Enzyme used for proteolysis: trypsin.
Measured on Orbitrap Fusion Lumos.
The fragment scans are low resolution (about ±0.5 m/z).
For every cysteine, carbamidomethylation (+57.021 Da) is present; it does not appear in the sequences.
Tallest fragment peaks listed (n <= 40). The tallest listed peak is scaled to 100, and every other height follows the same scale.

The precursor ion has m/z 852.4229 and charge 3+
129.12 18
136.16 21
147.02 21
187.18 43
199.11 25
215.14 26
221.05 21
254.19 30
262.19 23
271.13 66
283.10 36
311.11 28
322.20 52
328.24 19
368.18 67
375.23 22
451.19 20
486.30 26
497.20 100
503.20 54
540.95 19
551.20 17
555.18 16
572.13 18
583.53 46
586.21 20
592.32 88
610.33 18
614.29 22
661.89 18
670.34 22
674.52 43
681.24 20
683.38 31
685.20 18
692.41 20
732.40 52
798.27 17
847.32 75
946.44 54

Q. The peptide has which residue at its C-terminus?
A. Lysine, symbol K.

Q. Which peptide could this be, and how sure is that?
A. NRPEPSCNGNGVTLIVDTQQLDK - confident, 99%

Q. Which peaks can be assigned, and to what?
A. 147.02 [y1 +K], 262.19 [y2 +D], 375.23 [y3 +L], 503.20 [y4 +Q], 732.40 [y6 +TQ], 847.32 [y7 +D], 946.44 [y8 +V], 271.13 [b2 +NR], 136.16 [b2++], 368.18 [b3 +P], 497.20 [b4 +E], 681.24 [b6 +PS], 592.32 [b11++], 692.41 [b13++ +VT], 129.12 [y1-H2O], 486.30 [y4-NH3], 614.29 [y5-NH3], 254.19 [b2-NH3], 683.38 [b13-H2O++]

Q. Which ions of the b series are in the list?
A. b2, b3, b4, b6, b11 and b13.

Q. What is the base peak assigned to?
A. mz=497.20; ion=b4; description=the first 4 residues (NRPE), charge 1+

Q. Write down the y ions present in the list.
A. y1, y2, y3, y4, y6, y7 and y8.

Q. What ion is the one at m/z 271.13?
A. Assignment for m/z 271.13: b2, i.e. the first 2 residues (NR), charge 1+.